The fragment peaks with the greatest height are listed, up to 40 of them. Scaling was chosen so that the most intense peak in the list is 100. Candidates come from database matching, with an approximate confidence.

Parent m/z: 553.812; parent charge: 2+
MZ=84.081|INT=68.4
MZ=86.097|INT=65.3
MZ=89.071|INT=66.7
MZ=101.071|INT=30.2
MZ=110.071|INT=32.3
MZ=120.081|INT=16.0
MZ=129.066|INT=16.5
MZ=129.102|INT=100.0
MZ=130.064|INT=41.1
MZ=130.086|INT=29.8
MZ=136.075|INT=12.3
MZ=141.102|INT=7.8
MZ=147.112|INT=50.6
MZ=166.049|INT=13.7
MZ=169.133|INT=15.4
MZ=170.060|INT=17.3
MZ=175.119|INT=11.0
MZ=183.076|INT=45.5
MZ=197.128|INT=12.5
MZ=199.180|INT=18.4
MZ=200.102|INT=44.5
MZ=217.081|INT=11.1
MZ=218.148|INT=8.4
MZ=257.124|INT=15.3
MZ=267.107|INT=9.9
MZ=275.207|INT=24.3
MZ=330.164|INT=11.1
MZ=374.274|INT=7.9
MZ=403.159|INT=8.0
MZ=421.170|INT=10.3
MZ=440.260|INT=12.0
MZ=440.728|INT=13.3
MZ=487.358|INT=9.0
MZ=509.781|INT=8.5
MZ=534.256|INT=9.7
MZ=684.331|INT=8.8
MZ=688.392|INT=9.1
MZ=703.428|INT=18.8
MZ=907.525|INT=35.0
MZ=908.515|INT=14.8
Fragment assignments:
  147.112 y1+ +K
  275.207 y2+ +K
  374.274 y3+ +V
  487.358 y4+ +I
  703.428 y6+ +SE
  907.525 y8+ +GF
  200.102 b2+ +AQ
  257.124 b3+ +G
  129.102 y1-H2O+
  130.086 y1-NH3+
  509.781 y9-NH3++
  183.076 b2-NH3+
  330.164 int(SEI)
  421.170 int(GFSE)
  84.081 imm(K-NH3)
  86.097 imm(L/I)
  101.071 imm(Q)
  120.081 imm(F)
Best hit: AQGFSEIVKK
Estimated probability: 0.99
Runners-up: none in contention
Modified residues: none
Calculated mass: 1105.6132 Da
Backbone bonds with an ion: 7 of 9
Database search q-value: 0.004
Order taken from the database: A1-Q2, S5-E6

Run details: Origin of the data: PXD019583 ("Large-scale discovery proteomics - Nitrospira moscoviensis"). Sample: Nitrospira moscoviensis. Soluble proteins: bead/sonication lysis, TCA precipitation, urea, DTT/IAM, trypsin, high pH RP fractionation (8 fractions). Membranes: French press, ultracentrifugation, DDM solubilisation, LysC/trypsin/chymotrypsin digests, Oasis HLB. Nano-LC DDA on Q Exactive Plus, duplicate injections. Conditions of this sample: run type: fraction series; strain: M-1; genome: NZ_CP011801.1; material: cells; medium: NOB mineral salts medium with nitrite; setting: membrane bioreactor, steady state; extract: soluble protein fraction, high pH reversed-phase fractionated; fraction: high pH fraction 3. Proteins were cut into peptides with trypsin.